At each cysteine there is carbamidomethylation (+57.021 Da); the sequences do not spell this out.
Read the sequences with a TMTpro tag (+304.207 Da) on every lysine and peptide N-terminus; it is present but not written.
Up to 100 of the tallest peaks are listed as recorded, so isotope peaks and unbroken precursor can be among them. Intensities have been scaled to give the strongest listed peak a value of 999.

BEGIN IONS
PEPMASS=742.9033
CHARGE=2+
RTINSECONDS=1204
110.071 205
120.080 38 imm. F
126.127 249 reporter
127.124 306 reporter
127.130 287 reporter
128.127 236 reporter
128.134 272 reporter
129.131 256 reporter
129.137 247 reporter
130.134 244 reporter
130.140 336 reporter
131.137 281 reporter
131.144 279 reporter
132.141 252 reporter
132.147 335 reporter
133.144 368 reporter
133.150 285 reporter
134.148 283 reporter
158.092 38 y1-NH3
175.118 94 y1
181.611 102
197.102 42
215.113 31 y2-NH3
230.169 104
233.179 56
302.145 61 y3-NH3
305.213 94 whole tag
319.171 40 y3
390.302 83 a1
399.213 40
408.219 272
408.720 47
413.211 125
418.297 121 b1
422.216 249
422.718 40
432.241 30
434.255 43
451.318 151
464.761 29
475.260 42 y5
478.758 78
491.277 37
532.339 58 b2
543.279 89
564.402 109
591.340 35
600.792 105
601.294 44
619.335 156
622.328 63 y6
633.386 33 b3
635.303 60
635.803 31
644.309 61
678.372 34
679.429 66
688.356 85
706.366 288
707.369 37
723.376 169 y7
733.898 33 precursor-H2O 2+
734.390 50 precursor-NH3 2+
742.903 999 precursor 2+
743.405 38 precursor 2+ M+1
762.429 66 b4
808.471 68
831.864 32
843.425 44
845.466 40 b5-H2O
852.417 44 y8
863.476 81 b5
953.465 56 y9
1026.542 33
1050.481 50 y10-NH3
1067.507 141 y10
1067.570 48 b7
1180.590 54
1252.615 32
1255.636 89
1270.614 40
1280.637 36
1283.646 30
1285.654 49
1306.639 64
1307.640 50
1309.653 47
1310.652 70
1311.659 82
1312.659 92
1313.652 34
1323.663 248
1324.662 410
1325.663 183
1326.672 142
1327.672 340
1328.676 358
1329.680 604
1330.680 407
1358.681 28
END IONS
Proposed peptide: LNTETFGVSGR (prob. 99%)
Modifications: only the fixed ones
Formula: C58[13C]7H106N16[15N]2O21
Calculated mass: 1483.7955 Da
Explained intensity: 52%
Precursor neutral mass: 1483.792 Da

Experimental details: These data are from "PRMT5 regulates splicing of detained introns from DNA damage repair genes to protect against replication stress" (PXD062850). organism=Homo sapiens. Proteolysis was carried out with trypsin. Acquired on Orbitrap Eclipse with HCD.